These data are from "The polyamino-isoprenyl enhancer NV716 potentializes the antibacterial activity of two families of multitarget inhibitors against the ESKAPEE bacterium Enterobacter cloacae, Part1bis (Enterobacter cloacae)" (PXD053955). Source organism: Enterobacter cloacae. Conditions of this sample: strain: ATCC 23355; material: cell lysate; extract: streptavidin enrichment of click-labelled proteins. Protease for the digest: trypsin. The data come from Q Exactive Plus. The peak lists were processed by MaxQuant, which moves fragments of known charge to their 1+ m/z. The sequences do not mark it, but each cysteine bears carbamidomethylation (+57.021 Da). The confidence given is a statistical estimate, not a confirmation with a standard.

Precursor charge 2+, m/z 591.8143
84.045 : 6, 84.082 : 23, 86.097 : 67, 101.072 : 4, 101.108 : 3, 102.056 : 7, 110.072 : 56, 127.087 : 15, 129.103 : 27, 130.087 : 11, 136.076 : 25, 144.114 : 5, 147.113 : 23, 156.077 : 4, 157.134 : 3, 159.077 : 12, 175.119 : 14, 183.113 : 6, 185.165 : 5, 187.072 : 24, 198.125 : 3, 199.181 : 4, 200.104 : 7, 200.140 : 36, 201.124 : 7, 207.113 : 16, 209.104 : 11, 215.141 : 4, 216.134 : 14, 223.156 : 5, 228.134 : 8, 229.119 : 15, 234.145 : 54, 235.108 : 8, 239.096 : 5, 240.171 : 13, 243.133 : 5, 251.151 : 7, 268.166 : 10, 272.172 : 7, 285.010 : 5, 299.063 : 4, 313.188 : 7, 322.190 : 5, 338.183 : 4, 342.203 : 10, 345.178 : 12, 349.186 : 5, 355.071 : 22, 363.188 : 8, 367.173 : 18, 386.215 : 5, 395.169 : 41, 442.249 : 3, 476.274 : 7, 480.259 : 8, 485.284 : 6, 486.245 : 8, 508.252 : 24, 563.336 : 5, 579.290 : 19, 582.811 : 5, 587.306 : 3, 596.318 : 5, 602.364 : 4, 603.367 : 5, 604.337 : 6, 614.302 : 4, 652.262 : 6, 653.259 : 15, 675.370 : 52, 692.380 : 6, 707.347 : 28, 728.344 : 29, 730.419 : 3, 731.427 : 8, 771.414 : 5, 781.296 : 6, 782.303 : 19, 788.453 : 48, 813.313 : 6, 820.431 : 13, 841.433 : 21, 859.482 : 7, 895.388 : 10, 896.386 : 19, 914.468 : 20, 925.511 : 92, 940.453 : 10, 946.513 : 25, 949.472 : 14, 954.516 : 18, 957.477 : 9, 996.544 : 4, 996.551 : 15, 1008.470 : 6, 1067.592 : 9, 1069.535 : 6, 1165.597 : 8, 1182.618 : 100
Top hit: IDLLNQHSSR
Posterior probability: 0.98
Other possibilities: n/a
Modifications: none
Elemental formula: C49H83N17O17
Precursor error: -1.0 ppm
Bond coverage: 8 of 9
Order not shown by the fragments: none
Peak annotations:
- 175.12: y1
- 349.19: y3
- 486.25: y4
- 614.30: y5
- 728.34: y6
- 841.43: y7
- 954.52: y8
- 1069.54: y9
- 229.12: b2
- 342.20: b3
- 201.12: a2
- 582.81: precursor-H2O++
- 1182.62: precursor
- 84.05: Imm-Q-NH3
- 86.10: Imm-L/I
- 101.07: Imm-Q
- 110.07: Imm-H
Probable second peptide in the scan: DAAHLAQLESK (2+), giving y1 147.11, b2 187.07, y2 234.15, y3 363.19, b4 395.17, y4 476.27, b5 508.25, b6 579.29, y6 675.37, b7 707.35, y7 788.45, b8 820.43, y8 925.51, b9 949.47, y9 996.55, y10 1067.59